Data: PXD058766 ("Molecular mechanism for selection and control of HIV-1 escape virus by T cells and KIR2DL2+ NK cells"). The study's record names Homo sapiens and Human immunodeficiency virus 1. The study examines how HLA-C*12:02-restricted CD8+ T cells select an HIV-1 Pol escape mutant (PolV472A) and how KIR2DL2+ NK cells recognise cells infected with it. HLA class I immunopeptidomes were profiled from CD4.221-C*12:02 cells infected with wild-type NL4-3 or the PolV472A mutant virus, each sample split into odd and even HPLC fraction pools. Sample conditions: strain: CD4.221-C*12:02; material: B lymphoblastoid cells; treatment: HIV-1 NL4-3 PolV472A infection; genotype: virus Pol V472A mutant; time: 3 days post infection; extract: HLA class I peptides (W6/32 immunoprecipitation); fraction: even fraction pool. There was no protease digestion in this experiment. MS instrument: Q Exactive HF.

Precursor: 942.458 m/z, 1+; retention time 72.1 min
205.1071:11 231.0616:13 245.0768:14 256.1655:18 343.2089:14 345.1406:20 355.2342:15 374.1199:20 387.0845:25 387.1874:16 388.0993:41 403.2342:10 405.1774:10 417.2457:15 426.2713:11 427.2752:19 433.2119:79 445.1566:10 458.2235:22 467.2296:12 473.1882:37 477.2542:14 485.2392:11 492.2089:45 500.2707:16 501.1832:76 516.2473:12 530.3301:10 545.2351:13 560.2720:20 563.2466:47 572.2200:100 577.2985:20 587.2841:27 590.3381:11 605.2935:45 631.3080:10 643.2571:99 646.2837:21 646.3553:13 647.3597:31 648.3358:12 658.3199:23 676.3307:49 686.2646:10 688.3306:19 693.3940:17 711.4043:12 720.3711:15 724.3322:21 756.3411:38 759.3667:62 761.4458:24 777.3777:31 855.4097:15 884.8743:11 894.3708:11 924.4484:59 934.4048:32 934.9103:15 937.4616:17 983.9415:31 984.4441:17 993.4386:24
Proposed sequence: IASDAFATF, high, 99%
Modifications: none
Chemical formula: C44H63N9O14
Backbone bonds with an ion: 5 of 8
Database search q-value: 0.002
Neutral mass: 941.451 Da
Residues the ladder does not order: I1-D4
Assigned peaks:
485.24	y4
387.19	b4
458.22	b5
605.29	b6
676.33	b7
777.38	b8
467.23	y4-18
587.28	b6-18
658.32	b7-18
759.37	b8-18
577.30	a6
648.34	a7
924.45	precursor-18
345.14	int(ASDA)
405.18	int(DAFA)